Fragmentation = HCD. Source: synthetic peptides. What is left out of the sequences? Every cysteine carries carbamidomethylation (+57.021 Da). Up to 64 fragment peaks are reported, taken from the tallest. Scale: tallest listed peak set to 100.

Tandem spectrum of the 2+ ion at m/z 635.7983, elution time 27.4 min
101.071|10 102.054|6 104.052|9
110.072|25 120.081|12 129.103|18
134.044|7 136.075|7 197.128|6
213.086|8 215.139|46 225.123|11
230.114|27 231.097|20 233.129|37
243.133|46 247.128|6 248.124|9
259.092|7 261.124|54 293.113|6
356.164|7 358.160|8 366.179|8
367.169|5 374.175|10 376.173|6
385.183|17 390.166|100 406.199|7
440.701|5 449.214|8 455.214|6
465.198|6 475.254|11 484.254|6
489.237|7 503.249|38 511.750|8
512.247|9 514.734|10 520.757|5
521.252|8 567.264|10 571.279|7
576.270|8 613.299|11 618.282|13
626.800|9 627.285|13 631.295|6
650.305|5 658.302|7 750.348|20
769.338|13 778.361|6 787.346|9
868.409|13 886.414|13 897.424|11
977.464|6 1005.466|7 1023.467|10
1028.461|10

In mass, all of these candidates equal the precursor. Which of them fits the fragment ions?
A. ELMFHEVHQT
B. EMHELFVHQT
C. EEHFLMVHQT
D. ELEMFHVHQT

Answer: A
A count of matched b and y ions gives 19 for A, 9 for B, 10 for C and 12 for D.

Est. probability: 0.99
Fragment ions: imm. Q (101.071), a1+ (102.054), imm. M (104.052), imm. H (110.072), imm. F (120.081), a2+ (215.139), b2-H2O+ (225.123), y2-H2O+ (230.114), y2-NH3+ (231.097), b2+ (243.133), y2+ (248.124), b3-H2O+ (356.164), HEV internal (366.179), y3-H2O+ (367.169), b3+ (374.175), y3+ (385.183), y7-NH3++ (440.701), y7++ (449.214), y4+ (484.254), b8++ (512.247), y8++ (514.734), b4+ (521.252), b9-H2O++ (567.264), y9++ (571.279), b9++ (576.270), y5+ (613.299), parent-H2O++ (626.800), parent-NH3++ (627.285), b5+ (658.302), y6+ (750.348), b6-H2O+ (769.338), b6+ (787.346), b7-H2O+ (868.409), b7+ (886.414), y7+ (897.424), b8-H2O+ (1005.466), b8+ (1023.467), y8+ (1028.461)